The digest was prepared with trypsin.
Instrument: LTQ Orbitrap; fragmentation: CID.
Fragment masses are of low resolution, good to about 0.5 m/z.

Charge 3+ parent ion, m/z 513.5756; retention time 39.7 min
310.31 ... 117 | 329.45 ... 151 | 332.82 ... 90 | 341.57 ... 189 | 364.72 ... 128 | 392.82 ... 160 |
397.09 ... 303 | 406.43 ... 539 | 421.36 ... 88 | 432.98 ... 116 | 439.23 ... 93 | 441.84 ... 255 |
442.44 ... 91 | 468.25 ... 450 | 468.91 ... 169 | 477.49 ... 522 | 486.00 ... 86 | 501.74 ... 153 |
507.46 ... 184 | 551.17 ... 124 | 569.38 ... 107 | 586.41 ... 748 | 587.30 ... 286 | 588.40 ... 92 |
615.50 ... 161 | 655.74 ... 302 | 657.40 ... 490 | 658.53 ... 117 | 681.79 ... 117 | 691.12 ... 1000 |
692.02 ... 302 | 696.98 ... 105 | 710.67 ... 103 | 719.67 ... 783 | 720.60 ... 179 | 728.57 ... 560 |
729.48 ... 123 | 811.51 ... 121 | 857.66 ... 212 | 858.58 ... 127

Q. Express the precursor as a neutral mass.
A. Take the m/z, subtract 1.00728, multiply what remains by 3, and you get 1537.705 Da.

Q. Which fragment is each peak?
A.
* 310.31 = y2+ +YK
* 439.23 = y3+ +E
* 586.41 = y4+ +F
* 657.40 = y5+ +A
* 329.45 = y5++
* 728.57 = y6+ +A
* 857.66 = y7+ +E
* 486.00 = y8++ +L
* 655.74 = y11++ +SHD
* 691.12 = y12++ +A
* 719.67 = y13++ +G
* 569.38 = b6+
* 811.51 = b8+ +LE
* 406.43 = b8++
* 441.84 = b9++ +A
* 477.49 = b10++ +A
* 551.17 = b11++ +F
* 615.50 = b12++ +E
* 696.98 = b13++ +Y
* 421.36 = y3-H2O+
* 332.82 = b7-H2O++
* 432.98 = b9-H2O++
* 587.30 = y4+ M+1
* 658.53 = y5+ M+1
* 729.48 = y6+ M+1
* 858.58 = y7+ M+1

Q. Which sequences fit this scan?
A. TGASHDLEAAFEYK
Certainty: almost certain, 99%

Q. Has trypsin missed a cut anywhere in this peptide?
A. Missed cleavages: none.

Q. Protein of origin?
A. Eukaryotic porin protein (ACA1_105930, L8GMR7), residues 124 to 137.

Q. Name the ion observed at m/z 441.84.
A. m/z 441.84 = b9++; the first 9 residues (TGASHDLEA), charge 2+.

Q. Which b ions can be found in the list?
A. b6, b8, b9, b10, b11, b12 and b13.